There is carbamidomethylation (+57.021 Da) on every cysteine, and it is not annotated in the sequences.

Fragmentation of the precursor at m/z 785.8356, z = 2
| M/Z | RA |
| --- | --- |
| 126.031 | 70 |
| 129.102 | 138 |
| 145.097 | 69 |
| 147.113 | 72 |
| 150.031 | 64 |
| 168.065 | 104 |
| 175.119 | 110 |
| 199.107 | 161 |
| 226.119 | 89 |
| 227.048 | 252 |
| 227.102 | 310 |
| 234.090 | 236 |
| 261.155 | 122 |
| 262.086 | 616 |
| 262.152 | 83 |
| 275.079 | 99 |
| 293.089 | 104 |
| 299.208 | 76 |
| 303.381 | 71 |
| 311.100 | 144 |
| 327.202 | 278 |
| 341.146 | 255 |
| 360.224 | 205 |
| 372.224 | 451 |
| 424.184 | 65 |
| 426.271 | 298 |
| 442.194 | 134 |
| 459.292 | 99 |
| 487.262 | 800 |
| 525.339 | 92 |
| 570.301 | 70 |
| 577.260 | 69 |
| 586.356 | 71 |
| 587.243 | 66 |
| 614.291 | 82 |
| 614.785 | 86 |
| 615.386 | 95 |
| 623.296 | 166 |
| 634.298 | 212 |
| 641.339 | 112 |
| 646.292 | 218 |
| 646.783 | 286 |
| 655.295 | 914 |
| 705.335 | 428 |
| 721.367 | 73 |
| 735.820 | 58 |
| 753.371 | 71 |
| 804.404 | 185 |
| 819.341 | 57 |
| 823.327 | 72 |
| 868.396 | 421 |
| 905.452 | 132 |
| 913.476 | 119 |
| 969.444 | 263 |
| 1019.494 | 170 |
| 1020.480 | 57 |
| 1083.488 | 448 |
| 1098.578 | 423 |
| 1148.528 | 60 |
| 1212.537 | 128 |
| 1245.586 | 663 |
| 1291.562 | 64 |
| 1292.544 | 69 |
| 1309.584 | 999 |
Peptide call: TCPENTYAM[Oxidation]PGASR
Match confidence: 99%
Runners-up: none
Modified residues: oxidation on M9; Precursor error: +0.9 ppm; Matched intensity: 67%; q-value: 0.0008; Observed mass: 1569.657 Da
Identified fragments:
175.12	y1
199.11	internal-PE-CO
226.12	internal-PGA
227.10	internal-PE
234.09	a2
262.09	b2
262.15	y2
341.15	internal-PEN
442.19	internal-PENT
487.26	y5
570.30	y6-CH4SO
623.30	y12-CH4SO²⁺
634.30	y6
641.34	y7-CH4SO
646.29	y12-H2O²⁺
646.78	y12-NH3²⁺
655.30	y12²⁺
705.34	y7
804.40	y8-CH4SO
868.40	y8
905.45	y9-CH4SO
969.44	y9
1019.49	y10-CH4SO
1083.49	y10
1148.53	y11-CH4SO
1212.54	y11
1245.59	y12-CH4SO
1291.56	y12-H2O
1309.58	y12

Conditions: The peptides come from proteins digested with trypsin. Precursors were fragmented using HCD.